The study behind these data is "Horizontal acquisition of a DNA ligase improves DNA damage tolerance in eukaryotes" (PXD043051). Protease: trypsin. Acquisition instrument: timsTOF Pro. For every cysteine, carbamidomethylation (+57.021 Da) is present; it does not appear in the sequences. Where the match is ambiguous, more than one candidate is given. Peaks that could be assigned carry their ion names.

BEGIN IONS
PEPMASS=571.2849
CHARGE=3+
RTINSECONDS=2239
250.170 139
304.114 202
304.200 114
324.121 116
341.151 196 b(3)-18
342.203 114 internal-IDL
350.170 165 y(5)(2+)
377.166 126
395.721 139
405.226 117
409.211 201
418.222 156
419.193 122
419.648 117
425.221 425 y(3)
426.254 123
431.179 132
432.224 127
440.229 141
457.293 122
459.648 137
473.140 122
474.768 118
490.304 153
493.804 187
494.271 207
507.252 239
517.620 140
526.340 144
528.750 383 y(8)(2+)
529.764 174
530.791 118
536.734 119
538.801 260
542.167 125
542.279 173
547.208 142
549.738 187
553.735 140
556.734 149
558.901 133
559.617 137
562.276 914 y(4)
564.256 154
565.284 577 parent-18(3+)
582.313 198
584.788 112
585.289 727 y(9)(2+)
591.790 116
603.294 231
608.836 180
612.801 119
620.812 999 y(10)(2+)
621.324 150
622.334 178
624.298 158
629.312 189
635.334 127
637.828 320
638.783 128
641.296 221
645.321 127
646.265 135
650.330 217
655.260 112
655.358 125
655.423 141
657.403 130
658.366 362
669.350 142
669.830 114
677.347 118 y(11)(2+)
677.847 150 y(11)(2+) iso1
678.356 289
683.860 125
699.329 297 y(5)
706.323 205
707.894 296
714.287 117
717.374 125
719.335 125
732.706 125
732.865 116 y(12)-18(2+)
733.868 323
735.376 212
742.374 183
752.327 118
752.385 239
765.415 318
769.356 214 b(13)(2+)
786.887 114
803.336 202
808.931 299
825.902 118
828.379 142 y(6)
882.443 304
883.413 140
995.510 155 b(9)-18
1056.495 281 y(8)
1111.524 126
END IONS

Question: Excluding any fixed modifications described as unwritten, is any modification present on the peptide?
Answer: No, nothing to report.

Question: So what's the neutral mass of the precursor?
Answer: 1710.833 Da. Working: subtract the proton mass 1.00728 from the m/z, then multiply by 3.

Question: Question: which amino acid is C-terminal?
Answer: Residue: arginine (R).

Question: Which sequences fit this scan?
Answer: QTELAIDLEHHSYR (confidence 99%)

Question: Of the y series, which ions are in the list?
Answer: y3, y4, y5, y6, y8, y9, y10 and y11.